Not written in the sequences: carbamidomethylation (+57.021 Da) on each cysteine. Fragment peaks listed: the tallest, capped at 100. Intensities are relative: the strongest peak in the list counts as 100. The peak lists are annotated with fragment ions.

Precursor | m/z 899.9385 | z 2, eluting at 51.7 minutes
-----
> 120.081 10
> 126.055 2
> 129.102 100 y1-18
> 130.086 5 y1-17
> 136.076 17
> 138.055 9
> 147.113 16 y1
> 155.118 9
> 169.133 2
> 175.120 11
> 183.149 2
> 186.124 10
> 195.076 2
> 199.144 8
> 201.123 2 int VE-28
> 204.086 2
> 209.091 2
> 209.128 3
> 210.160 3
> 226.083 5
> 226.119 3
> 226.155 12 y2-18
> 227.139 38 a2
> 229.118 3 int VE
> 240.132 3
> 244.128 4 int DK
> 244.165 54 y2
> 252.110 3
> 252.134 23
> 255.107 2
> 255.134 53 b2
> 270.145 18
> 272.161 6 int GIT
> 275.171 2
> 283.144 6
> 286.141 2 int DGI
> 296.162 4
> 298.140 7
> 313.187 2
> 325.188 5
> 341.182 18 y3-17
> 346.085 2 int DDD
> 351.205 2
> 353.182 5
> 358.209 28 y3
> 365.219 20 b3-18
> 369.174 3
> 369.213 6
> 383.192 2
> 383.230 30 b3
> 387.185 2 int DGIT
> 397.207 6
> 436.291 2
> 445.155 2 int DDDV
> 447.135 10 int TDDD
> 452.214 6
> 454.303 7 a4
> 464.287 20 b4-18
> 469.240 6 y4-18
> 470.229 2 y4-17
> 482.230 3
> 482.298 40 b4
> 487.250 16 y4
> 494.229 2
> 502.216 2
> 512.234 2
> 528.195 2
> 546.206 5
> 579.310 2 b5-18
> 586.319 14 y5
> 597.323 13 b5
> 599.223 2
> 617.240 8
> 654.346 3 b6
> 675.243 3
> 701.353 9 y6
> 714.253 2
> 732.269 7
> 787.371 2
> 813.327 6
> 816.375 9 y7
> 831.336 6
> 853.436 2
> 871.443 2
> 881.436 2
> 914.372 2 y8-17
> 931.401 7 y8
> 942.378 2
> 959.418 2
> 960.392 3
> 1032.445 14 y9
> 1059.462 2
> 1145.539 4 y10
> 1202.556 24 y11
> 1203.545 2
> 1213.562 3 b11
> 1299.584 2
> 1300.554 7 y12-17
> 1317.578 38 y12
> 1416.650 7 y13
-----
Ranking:
1. [+26.0157]-IDKVDGITDDDVENPK | high, 90%
Modifications: an acetaldehyde adduct on the N-terminus | Error: -0.4 ppm | Cleavages seen: 14 of 15 | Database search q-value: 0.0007 | Protein match: Cytoplasmic filament protein A (cfpA, Q73PF7) | Neutral mass: 1797.862 Da

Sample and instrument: The biological source of the sample is Treponema denticola ATCC 35405. The sample: strain: ATCC 35405. The peptides result from digestion with trypsin. The mass spectrometer was Q Exactive.